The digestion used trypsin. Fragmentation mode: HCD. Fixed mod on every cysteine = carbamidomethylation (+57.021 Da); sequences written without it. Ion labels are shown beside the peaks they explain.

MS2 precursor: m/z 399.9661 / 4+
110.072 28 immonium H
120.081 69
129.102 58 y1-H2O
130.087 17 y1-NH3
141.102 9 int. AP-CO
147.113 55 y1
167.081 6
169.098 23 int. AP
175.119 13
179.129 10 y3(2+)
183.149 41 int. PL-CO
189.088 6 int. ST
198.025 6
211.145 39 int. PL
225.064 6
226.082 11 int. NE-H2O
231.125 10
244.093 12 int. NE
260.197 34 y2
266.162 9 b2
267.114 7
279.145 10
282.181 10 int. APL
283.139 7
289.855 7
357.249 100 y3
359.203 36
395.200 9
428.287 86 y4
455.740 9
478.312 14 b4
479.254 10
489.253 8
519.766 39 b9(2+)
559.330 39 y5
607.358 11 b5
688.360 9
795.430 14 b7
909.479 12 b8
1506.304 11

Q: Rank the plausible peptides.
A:
1. KHLVESTNEMAPLK 99%

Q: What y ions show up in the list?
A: y1, y2, y3, y4 and y5.

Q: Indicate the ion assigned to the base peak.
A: m/z 357.249: y3, the last 3 residues (PLK), charge 1+.